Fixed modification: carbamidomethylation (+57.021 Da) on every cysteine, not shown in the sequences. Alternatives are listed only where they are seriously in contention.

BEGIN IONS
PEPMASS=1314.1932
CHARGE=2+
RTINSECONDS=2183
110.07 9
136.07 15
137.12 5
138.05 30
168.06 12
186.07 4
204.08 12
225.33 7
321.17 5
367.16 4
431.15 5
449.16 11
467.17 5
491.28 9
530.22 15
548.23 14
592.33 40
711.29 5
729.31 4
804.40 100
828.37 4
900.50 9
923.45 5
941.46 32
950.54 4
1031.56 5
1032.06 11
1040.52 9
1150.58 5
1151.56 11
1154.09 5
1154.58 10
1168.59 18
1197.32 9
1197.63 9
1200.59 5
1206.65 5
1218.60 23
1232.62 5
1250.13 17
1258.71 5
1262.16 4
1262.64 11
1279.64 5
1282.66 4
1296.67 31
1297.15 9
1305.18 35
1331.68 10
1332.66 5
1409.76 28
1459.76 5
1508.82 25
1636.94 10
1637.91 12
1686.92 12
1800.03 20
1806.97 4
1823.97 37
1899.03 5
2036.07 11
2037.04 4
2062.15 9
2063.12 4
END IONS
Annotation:
- y3, 321.17
- y5, 491.28
- y6, 592.33
- y8, 804.40
- y9, 941.46
- y10, 1040.52
- y11, 1168.59
- y12, 1296.67
- y13, 1409.76
- y14, 1508.82
- y15, 1636.94
- y16, 1800.03
- y16^2, 900.50
- y17, 1899.03
- y18, 2062.15
- y18^2, 1031.56
- b4, 467.17
- b6, 729.31
- b7, 828.37
- b10, 1218.60
- b11, 1331.68
- b12, 1459.76
- b14, 1686.92
- b15, 1823.97
- b17, 2036.07
- b20^2, 1154.09
- b21^2, 1197.63
- y9-H2O, 923.45
- y11-H2O, 1150.58
- y11-NH3, 1151.56
- y12-NH3, 1279.64
- b4-H2O, 449.16
- b5-H2O, 548.23
- b6-H2O, 711.29
- b10-H2O, 1200.59
- b15-NH3, 1806.97
- b22-NH3^2, 1232.62
- prec-H2O^2, 1305.18
- imm. H, 110.07
- imm. Y, 136.07
- y18^2+i, 1032.06
- b20^2+i, 1154.58
Ranked matches:
1. ESYSVYVYKVLKQVHPDTGISSK 99%
Monoisotopic mass: 2626.3643 Da | Intensity explained: 77%

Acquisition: Taxon: Homo sapiens. Conditions of this sample: material: primary proximal tubular epithelial cells; method: SILAC spike-in (heavy reference), Q Exactive. Frag. method: HCD.